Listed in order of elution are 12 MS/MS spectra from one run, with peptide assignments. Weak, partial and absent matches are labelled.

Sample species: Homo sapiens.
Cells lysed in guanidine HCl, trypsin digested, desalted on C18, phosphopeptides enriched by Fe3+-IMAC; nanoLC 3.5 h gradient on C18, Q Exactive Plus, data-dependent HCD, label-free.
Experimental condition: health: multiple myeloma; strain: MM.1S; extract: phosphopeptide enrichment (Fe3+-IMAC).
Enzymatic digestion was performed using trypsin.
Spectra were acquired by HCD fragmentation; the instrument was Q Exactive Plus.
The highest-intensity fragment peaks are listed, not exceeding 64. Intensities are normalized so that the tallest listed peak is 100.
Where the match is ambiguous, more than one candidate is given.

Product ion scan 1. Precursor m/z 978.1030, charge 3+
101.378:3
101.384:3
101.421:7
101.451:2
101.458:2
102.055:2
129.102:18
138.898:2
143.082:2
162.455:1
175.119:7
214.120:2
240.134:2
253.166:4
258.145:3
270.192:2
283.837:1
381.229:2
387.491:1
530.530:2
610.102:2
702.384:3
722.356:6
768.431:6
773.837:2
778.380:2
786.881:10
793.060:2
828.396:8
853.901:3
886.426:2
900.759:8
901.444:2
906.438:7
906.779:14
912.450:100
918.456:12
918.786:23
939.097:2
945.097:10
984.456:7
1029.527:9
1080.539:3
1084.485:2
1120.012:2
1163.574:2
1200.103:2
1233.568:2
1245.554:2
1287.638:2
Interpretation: LRGAVAAEGAS[+79.9663]DT[+79.9663]EREEPTESQGLAAR isolated at M+1 (prob. 90%)
Chemical formula: C112H189N37O51P2
Theoretical neutral mass: 2930.2808 Da
Neutral mass: 2931.287 Da (M+1 peak)
Labelled peaks: 102.055 is imm(E); 175.119 is y1; 253.166 is b2-NH3; 270.192 is b2; 381.229 is b4-NH3; 702.384 is y7; 722.356 is y13^2; 768.431 is b8; 778.380 is y14-NH3^2; 786.881 is y14^2; 828.396 is y15-H3PO4^2; 945.097 is parent-H3PO4^3; 1029.527 is y10; 1080.539 is b12-H3PO4

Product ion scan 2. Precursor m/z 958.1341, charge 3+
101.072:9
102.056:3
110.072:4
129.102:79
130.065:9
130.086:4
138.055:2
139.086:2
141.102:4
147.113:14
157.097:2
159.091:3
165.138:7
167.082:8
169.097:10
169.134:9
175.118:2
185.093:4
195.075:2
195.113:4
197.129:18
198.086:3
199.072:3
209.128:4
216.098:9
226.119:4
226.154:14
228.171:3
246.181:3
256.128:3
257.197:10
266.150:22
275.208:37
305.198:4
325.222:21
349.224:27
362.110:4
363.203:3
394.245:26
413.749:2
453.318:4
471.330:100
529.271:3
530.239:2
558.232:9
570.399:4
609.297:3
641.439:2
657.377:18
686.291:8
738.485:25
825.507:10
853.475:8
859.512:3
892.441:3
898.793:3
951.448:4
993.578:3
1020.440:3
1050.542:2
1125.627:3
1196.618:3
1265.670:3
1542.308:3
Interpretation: KPPAPPS[+79.9663]PVQSQS[+79.9663]PSTNWSPAVPVKK isolated at M+1 (prob. 40%); or KPPAPPS[+79.9663]PVQSQSPS[+79.9663]TNWSPAVPVKK isolated at M+1 (prob. 15%); or KPPAPPS[+79.9663]PVQSQSPST[+79.9663]NWSPAVPVKK isolated at M+1 (prob. 10%); or KPPAPPS[+79.9663]PVQS[+79.9663]QSPSTNWSPAVPVKK isolated at M+1 (prob. 5%)
Neutral mass: 2871.380 Da (M+1 peak)
Labelled peaks, taking the likeliest candidate: 101.072 is imm(Q); 129.102 is y1-H2O; 130.086 is y1-NH3; 141.102 is int. PA-CO; 147.113 is y1; 157.097 is int. PS-CO; 159.091 is imm(W); 167.082 is int. PS-H2O; 169.097 is int. PA; 169.134 is int. PV-CO; 185.093 is int. PS; 195.113 is int. PP; 197.129 is int. PV; 198.086 is int. QS-H2O; 209.128 is b2-NH3; 216.098 is int. QS; 226.154 is b2; 228.171 is int. VK; 256.128 is int. SPA; 257.197 is y2-H2O; 266.150 is int. PPA; 275.208 is y2; 305.198 is b3-H2O; 325.222 is int. PVK; 362.110 is int. PPS[+79.9663]; 363.203 is int. PPAP; 394.245 is b4; 453.318 is y4-H2O; 471.330 is y4; 558.232 is int. PPS[+79.9663]PV; 570.399 is y5; 641.439 is y6; 657.377 is y12^2; 686.291 is int. PPS[+79.9663]PVQ; 738.485 is y7; 825.507 is y8; 993.578 is y9-H2O; 1125.627 is y10

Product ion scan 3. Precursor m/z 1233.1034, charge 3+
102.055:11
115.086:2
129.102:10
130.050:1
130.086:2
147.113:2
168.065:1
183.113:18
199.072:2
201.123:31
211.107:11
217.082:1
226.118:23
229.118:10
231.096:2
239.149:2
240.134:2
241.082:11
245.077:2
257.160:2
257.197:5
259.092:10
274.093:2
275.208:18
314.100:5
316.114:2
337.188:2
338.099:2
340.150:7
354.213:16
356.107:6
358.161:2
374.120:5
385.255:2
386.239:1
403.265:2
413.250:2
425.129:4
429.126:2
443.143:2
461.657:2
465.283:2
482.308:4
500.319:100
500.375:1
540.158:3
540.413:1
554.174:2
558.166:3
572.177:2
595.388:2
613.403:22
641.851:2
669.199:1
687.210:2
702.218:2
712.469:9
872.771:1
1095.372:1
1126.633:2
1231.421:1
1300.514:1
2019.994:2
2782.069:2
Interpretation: EVEEDS[+79.9663]EDEEM[+15.9949]S[+79.9663]EDEEDDSS[+79.9663]GEEVVIPQKK (prob. 45%); or EVEEDS[+79.9663]EDEEM[+15.9949]S[+79.9663]EDEEDDS[+79.9663]SGEEVVIPQKK (prob. 35%)
Neutral mass: 3696.288 Da
Labelled peaks, taking the likeliest candidate: 102.055 is a1; 129.102 is y1-H2O; 130.086 is y1-NH3; 147.113 is y1; 201.123 is a2; 211.107 is b2-H2O; 217.082 is int. ED-CO; 226.118 is int. PQ; 229.118 is b2; 231.096 is int. EE-CO; 241.082 is int. EE-H2O; 245.077 is int. ED; 257.160 is int. QK; 257.197 is y2-H2O; 259.092 is int. EE; 275.208 is y2; 316.114 is int. GEE; 340.150 is b3-H2O; 354.213 is int. PQK; 356.107 is int. EED-H2O; 358.161 is b3; 374.120 is int. EED; 385.255 is y3-H2O; 386.239 is y3-NH3; 403.265 is y3; 482.308 is y4-H2O; 500.319 is y4; 613.403 is y5; 641.851 is y12-H3PO4^2; 712.469 is y6

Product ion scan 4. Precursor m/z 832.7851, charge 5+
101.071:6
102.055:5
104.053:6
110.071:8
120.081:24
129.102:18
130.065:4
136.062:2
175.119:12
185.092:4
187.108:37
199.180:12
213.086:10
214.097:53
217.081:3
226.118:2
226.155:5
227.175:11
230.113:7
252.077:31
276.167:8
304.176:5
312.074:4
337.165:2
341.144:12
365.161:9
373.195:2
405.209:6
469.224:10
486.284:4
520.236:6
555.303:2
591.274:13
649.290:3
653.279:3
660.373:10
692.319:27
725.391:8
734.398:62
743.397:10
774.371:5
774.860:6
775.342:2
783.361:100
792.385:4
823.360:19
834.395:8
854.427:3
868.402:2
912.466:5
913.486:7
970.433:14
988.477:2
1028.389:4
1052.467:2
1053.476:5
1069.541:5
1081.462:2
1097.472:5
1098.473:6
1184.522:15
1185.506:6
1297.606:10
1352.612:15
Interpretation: KPSGLNGEASKSQEMVHLVNKESSET[+79.9663]PDQFMTADETR isolated at M+2 (prob. 55%); or KPSGLNGEASKSQEMVHLVNKESS[+79.9663]ETPDQFMTADETR isolated at M+2 (prob. 10%); or KPSGLNGEASKSQEMVHLVNKES[+79.9663]SETPDQFMTADETR isolated at M+2 (prob. 10%); or KPSGLNGEASKS[+79.9663]QEMVHLVNKESSETPDQFMTADETR isolated at M+2 (prob. 5%)
Neutral mass: 4158.889 Da (M+2 peak)
Labelled peaks, taking the likeliest candidate: 101.071 is imm(Q); 102.055 is imm(E); 104.053 is imm(M); 110.071 is imm(H); 120.081 is imm(F); 175.119 is y1; 226.155 is b2; 276.167 is y2; 341.144 is int. PDQ; 405.209 is y3; 520.236 is y4; 591.274 is y5; 692.319 is y6; 823.360 is y7; 970.433 is y8; 1081.462 is y9-NH3

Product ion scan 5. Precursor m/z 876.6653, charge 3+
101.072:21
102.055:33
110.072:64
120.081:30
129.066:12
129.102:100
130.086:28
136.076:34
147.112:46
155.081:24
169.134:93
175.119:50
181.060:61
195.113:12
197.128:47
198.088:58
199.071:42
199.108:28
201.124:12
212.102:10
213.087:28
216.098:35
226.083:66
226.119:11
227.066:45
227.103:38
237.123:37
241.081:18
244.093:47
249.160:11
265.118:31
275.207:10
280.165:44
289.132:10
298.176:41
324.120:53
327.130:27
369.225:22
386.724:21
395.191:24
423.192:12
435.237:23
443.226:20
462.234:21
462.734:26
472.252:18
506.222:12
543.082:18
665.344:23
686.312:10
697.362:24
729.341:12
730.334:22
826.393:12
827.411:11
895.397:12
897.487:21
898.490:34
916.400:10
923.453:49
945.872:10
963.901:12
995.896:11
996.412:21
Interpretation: QDPVT[+79.9663]YIS[+79.9663]ETDEEDDFM[+15.9949]C[+57.0215]KK isolated at M+2 (prob. 40%); or QDPVTYIS[+79.9663]ET[+79.9663]DEEDDFM[+15.9949]C[+57.0215]KK isolated at M+2 (prob. 15%); or QDPVT[+79.9663]YISET[+79.9663]DEEDDFM[+15.9949]C[+57.0215]KK isolated at M+2 (prob. 10%); or QDPVT[+79.9663]Y[+79.9663]ISETDEEDDFM[+15.9949]C[+57.0215]KK isolated at M+2 (prob. 10%)
Neutral mass: 2626.974 Da (M+2 peak)
Labelled peaks, taking the likeliest candidate: 101.072 is a1; 102.055 is imm(E); 120.081 is imm(F); 129.102 is y1-H2O; 130.086 is y1-NH3; 136.076 is imm(Y); 147.112 is y1; 216.098 is a2; 226.083 is b2-H2O; 227.066 is b2-NH3; 244.093 is b2; 275.207 is y2; 324.120 is b3-NH3; 435.237 is y3; 665.344 is y5-CH4SO; 686.312 is b6-H3PO4; 729.341 is y5; 895.397 is y7-CH4SO

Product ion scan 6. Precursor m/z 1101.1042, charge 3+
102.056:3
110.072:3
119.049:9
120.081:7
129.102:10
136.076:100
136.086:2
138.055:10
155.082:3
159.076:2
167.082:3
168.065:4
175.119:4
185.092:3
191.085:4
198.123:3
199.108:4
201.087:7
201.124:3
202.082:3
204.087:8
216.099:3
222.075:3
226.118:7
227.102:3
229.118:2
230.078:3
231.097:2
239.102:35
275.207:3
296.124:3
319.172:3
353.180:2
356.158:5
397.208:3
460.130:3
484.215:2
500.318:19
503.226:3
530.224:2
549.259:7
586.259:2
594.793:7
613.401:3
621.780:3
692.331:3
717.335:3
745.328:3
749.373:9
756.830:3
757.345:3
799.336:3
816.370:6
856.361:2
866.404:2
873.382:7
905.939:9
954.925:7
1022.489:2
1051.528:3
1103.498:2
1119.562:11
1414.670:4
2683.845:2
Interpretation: FPSGNQGGAGPSQGSGGGTGGS[+79.9663]VYTEDNDDDLYG isolated at M+1 (prob. 15%); or FPSGNQGGAGPSQGS[+79.9663]GGGTGGSVYTEDNDDDLYG isolated at M+1 (prob. 10%); or FPSGNQGGAGPSQGSGGGTGGSVY[+79.9663]TEDNDDDLYG isolated at M+1 (prob. 10%); or FPSGNQGGAGPSQGSGGGTGGSVYT[+79.9663]EDNDDDLYG isolated at M+1 (prob. 10%)
Neutral mass: 3300.291 Da (M+1 peak)
Labelled peaks, taking the likeliest candidate: 102.056 is imm(E); 120.081 is imm(F); 136.076 is imm(Y); 155.082 is int. GP; 159.076 is int. GT; 167.082 is int. PS-H2O; 185.092 is int. PS; 201.124 is int. DL-CO; 202.082 is int. GSG; 216.099 is int. SQ; 226.118 is int. AGP; 229.118 is int. DL; 230.078 is int. DN; 231.097 is int. TE; 239.102 is y2; 356.158 is int. PSGN; 460.130 is int. DNDD; 484.215 is int. PSGNQ; 503.226 is b5; 717.335 is a8; 745.328 is b8; 799.336 is b9-NH3; 816.370 is b9; 856.361 is b10-NH3; 873.382 is b10

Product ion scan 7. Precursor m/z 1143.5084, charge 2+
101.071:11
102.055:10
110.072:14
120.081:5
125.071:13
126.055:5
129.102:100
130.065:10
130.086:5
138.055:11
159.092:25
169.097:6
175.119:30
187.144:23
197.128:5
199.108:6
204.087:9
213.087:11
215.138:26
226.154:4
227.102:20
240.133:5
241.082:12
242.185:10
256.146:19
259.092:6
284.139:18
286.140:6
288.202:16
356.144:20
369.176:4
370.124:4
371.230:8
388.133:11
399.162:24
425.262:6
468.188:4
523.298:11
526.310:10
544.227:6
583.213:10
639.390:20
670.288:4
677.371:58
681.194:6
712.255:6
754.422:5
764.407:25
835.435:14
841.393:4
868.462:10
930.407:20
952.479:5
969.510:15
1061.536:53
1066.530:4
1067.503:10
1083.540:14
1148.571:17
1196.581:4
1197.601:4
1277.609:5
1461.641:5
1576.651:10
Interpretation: TLLPWDS[+79.9663]DESPEASPGPPGPR isolated at M+1 (prob. 99%)
Chemical formula: C97H146N25O37P
Theoretical neutral mass: 2284.0049 Da
Neutral mass: 2285.002 Da (M+1 peak)
Labelled peaks: 102.055 is imm(E); 159.092 is imm(W); 175.119 is y1; 187.144 is a2; 197.128 is b2-H2O; 215.138 is b2; 399.162 is int. PWD; 523.298 is y5; 677.371 is y7; 681.194 is int. PWDS[+79.9663]D; 764.407 is y8; 835.435 is y9; 930.407 is y18-H3PO4^2; 1061.536 is y11; 1148.571 is y12; 1277.609 is y13

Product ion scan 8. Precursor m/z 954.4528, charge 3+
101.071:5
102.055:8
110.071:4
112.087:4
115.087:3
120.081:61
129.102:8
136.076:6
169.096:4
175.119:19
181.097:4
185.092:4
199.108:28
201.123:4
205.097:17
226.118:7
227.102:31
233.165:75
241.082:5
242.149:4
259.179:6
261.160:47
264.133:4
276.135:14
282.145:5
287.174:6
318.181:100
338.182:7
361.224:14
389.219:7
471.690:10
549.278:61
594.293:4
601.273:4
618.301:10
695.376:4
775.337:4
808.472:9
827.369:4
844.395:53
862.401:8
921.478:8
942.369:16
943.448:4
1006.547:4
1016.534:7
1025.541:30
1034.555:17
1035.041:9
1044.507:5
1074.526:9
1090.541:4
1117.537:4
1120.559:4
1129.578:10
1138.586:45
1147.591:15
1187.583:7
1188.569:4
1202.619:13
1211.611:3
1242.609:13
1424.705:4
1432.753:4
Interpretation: LFGAPEPSTIARS[+79.9663]LPTTVPES[+79.9663]PNYR isolated at M+1 (prob. 60%); or LFGAPEPS[+79.9663]TIARSLPTTVPES[+79.9663]PNYR isolated at M+1 (prob. 20%); or LFGAPEPST[+79.9663]IARSLPTTVPES[+79.9663]PNYR isolated at M+1 (prob. 5%)
Neutral mass: 2860.337 Da (M+1 peak)
Labelled peaks, taking the likeliest candidate: 102.055 is imm(E); 112.087 is imm(R-NH3); 120.081 is imm(F); 136.076 is imm(Y); 169.096 is int. AP; 175.119 is y1; 181.097 is int. PT-H2O; 185.092 is int. PS; 199.108 is int. PT; 201.123 is int. TV; 205.097 is int. FG; 226.118 is int. GAP; 227.102 is int. PE; 233.165 is a2; 261.160 is b2; 276.135 is int. FGA; 318.181 is b3; 338.182 is y2; 361.224 is a4; 389.219 is b4; 471.690 is y7^2; 549.278 is y4; 618.301 is y5-H3PO4; 844.395 is y7-H3PO4; 942.369 is y7; 1044.507 is y9-H3PO4; 1074.526 is y19-H3PO4^2; 1187.583 is y21-H3PO4^2; 1242.609 is y11-H3PO4

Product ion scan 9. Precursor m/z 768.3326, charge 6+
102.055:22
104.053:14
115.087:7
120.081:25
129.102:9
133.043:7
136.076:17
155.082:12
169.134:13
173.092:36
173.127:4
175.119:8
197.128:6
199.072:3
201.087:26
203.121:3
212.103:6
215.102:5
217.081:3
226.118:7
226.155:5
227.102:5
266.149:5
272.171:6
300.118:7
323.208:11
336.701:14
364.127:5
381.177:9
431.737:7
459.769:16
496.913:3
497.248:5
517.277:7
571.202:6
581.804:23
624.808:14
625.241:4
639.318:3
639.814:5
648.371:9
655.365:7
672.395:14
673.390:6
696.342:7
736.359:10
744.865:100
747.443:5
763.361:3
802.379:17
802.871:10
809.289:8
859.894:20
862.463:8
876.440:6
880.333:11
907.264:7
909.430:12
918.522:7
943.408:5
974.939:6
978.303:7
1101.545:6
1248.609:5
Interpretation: AEPPKPEVVDS[+79.9663]TESIPVSDEDS[+79.9663]DAMVDDPNDEDFVPFRPR isolated at M+2 (prob. 15%); or AEPPKPEVVDSTES[+79.9663]IPVSDEDS[+79.9663]DAMVDDPNDEDFVPFRPR isolated at M+2 (prob. 15%); or AEPPKPEVVDS[+79.9663]TESIPVS[+79.9663]DEDSDAMVDDPNDEDFVPFRPR isolated at M+2 (prob. 10%); or AEPPKPEVVDS[+79.9663]TES[+79.9663]IPVSDEDSDAMVDDPNDEDFVPFRPR isolated at M+2 (prob. 10%)
Neutral mass: 4603.952 Da (M+2 peak)
Labelled peaks, taking the likeliest candidate: 102.055 is imm(E); 104.053 is imm(M); 120.081 is imm(F); 169.134 is int. PV-CO; 173.092 is a2; 175.119 is y1; 197.128 is int. PV; 199.072 is int. ES-H2O; 201.087 is b2; 212.103 is int. PN; 215.102 is int. VD; 217.081 is int. ES; 226.155 is int. PK; 227.102 is int. EP; 272.171 is y2; 323.208 is int. PPK; 336.701 is y5^2; 459.769 is y7^2; 496.913 is y12^3; 497.248 is y12^3 iso1; 571.202 is int. PNDED; 581.804 is y9^2; 639.318 is y10^2; 639.814 is y10^2 iso1; 648.371 is int. PPKPEV; 655.365 is y5-NH3; 672.395 is y5; 696.342 is y11^2; 736.359 is y12-NH3^2; 744.865 is y12^2; 802.379 is y13^2; 859.894 is y14^2; 909.430 is y15^2; 974.939 is y16^2

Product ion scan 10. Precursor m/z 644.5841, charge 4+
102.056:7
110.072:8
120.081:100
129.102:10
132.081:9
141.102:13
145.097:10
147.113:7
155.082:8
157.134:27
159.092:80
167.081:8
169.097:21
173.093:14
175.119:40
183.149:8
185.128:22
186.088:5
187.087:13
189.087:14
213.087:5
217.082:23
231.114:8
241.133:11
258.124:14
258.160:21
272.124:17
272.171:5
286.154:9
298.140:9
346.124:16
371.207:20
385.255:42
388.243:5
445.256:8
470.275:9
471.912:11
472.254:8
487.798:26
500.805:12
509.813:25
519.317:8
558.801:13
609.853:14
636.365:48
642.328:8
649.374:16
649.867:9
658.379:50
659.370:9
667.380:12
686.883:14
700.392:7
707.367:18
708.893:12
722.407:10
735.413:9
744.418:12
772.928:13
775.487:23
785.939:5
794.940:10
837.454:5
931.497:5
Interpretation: LAWVGDVFTATPAEPRPLTS[+79.9663]PLR isolated at M+1 (prob. 65%); or LAWVGDVFTATPAEPRPLT[+79.9663]SPLR isolated at M+1 (prob. 10%)
Neutral mass: 2574.307 Da (M+1 peak)
Labelled peaks, taking the likeliest candidate: 102.056 is imm(E); 120.081 is imm(F); 141.102 is int. PA-CO; 145.097 is int. TA-CO; 155.082 is int. TA-H2O; 157.134 is a2; 159.092 is imm(W); 169.097 is int. PA; 173.093 is int. TA; 175.119 is y1; 185.128 is b2; 258.124 is int. AW; 258.160 is int. WV-CO; 272.124 is int. VGD; 286.154 is int. WV; 298.140 is int. PAE; 371.207 is b3; 385.255 is y3; 470.275 is b4; 471.912 is y12^3; 509.813 is y9-H3PO4^2; 558.801 is y9^2; 609.853 is y11-H3PO4^2; 642.328 is b6; 658.379 is y12-H3PO4^2; 707.367 is y12^2; 708.893 is y13-H3PO4^2; 744.418 is y14-H3PO4^2; 794.940 is y15-H3PO4^2

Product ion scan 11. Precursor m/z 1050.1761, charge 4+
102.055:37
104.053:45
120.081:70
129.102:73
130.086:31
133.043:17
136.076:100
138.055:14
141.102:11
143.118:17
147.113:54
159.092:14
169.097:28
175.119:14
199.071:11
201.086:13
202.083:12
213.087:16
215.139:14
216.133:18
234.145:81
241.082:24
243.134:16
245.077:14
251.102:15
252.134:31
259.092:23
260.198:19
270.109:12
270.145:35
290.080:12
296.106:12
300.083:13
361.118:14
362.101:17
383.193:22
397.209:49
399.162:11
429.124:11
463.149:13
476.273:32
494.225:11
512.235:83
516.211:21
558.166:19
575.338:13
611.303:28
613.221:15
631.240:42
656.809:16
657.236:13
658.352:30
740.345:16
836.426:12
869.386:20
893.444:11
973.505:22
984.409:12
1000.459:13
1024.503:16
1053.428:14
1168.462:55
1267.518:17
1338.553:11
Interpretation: KQLGDFFGMSNSYAEC[+57.0215]YPATMDDMAVDS[+79.9663]DEEVDYSK isolated at M+2 (prob. 85%)
Chemical formula: C175H256N41O69PS4
Theoretical neutral mass: 4194.6404 Da
Neutral mass: 4196.675 Da (M+2 peak)
Labelled peaks: 102.055 is imm(E); 104.053 is imm(M); 120.081 is b2-H2O^2; 129.102 is y1-H2O; 130.086 is y1-NH3; 133.043 is imm(C(cam)); 136.076 is imm(Y); 141.102 is int. PA-CO; 147.113 is y1; 169.097 is int. PA; 201.086 is int. AE; 202.083 is int. SN; 216.133 is y2-H2O; 234.145 is y2; 241.082 is int. EE-H2O; 245.077 is int. DE; 251.102 is int. SY; 252.134 is int. PAT-H2O; 259.092 is int. EE; 270.145 is int. PAT; 290.080 is int. EC[+57.0215]; 361.118 is int. AEC[+57.0215]; 362.101 is int. MDD; 397.209 is y3; 463.149 is int. TMDD; 494.225 is y4-H2O; 512.235 is y4; 516.211 is int. PATMD; 611.303 is y5; 631.240 is int. PATMDD; 656.809 is b12^2; 740.345 is y6; 836.426 is b7; 869.386 is y7; 893.444 is b8; 984.409 is y8; 1024.503 is b9; 1053.428 is y9-H3PO4; 1168.462 is y10-H3PO4; 1267.518 is y11-H3PO4; 1338.553 is y12-H3PO4

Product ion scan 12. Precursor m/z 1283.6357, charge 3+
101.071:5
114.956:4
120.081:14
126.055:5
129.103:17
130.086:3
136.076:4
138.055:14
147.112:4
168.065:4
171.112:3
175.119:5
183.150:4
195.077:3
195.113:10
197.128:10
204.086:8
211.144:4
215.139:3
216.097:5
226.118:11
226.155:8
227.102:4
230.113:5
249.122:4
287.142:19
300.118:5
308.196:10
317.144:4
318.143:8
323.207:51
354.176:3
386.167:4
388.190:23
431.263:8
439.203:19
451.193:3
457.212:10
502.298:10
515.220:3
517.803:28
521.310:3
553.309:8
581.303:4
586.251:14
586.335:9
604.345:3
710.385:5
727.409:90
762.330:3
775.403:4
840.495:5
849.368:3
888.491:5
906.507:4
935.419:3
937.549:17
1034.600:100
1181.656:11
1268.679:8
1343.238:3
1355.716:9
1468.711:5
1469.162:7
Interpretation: FTSSQTQSPTPPKPPS[+79.9663]PSFELGLSSFPPLPGAAGNLK isolated at M+2 (prob. 40%); or FTSSQTQS[+79.9663]PTPPKPPSPSFELGLSSFPPLPGAAGNLK isolated at M+2 (prob. 15%); or FTSSQTQSPT[+79.9663]PPKPPSPSFELGLSSFPPLPGAAGNLK isolated at M+2 (prob. 15%); or FTSSQTQSPTPPKPPSPS[+79.9663]FELGLSSFPPLPGAAGNLK isolated at M+2 (prob. 10%)
Neutral mass: 3847.885 Da (M+2 peak)
Labelled peaks, taking the likeliest candidate: 101.071 is imm(Q); 120.081 is imm(F); 129.103 is y1-H2O; 130.086 is y1-NH3; 147.112 is y1; 171.112 is int. LG; 183.150 is int. PL-CO; 195.113 is int. PP; 211.144 is int. PL; 216.097 is int. SQ; 226.118 is int. PGA; 226.155 is int. PK; 230.113 is int. QT; 249.122 is b2; 308.196 is int. PPL; 317.144 is int. SQT; 318.143 is b3-H2O; 323.207 is int. PPK; 354.176 is int. PGAAG; 431.263 is y4; 502.298 is y5; 517.803 is y11^2; 521.310 is int. PTPPK; 710.385 is y8-NH3; 727.409 is y8; 762.330 is b7-H2O; 840.495 is y9; 849.368 is b8-H2O; 937.549 is y10; 1034.600 is y11; 1181.656 is y12; 1268.679 is y13; 1355.716 is y14